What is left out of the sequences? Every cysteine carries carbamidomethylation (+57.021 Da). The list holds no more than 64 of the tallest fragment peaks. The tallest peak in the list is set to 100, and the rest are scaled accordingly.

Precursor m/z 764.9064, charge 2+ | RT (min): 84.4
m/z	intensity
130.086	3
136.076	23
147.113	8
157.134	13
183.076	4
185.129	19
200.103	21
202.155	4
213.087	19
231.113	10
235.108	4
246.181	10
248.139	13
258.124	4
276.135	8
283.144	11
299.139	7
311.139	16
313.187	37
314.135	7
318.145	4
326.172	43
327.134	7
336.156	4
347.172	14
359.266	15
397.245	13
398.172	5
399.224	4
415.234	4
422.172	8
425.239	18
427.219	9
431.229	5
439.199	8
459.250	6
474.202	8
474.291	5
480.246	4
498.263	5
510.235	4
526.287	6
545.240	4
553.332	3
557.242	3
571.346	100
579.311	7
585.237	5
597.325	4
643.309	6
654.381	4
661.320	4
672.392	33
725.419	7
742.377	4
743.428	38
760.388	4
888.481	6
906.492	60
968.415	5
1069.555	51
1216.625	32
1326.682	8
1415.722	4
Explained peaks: 130.09 (y1-NH3+); 136.08 (Y immonium); 147.11 (y1+); 157.13 (a2+); 185.13 (b2+); 200.10 (internal AQ); 213.09 (internal PD); 235.11 (internal YA); 246.18 (y2+); 248.14 (internal QF-CO); 276.14 (internal QF); 283.14 (internal FY-CO); 299.14 (internal YY-CO); 311.14 (internal FY); 313.19 (b3+); 314.14 (internal TPD); 318.15 (internal YAT-H2O); 326.17 (internal PDL); 327.13 (internal YY); 336.16 (internal YAT); 347.17 (internal AQF); 359.27 (y3+); 398.17 (internal YYA); 425.24 (internal PDLV); 427.22 (internal TPDL); 439.20 (internal QFY); 474.20 (internal FYY); 474.29 (y4+); 510.24 (internal AQFY); 545.24 (internal FYYA); 553.33 (y5-H2O+); 571.35 (y5+); 654.38 (y6-H2O+); 672.39 (y6+); 725.42 (y7-H2O+); 743.43 (y7+); 888.48 (y8-H2O+); 906.49 (y8+); 1069.56 (y9+); 1216.63 (y10+); 1326.68 (y11-H2O+); 1415.72 (y12+)
Call: IAQFYYATPDLVK
P(correct): 0.99
Runners-up: nothing close
Mods: none; Formula: C74H109N15O20; Mass error: +0.6 ppm; From protein: Multifunctional fusion protein (g.33760, A0A1B6GJ23); Order not fixed by the main ion series: none

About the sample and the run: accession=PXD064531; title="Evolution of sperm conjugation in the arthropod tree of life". Experimental condition: organism: Cuerna striata; material: spermatostyles (pooled from several males); extract: SDS-PAGE gel slice, in-gel tryptic digest; fraction: gel slice 2. The protease here was trypsin. Spectrometer: Orbitrap Fusion Lumos.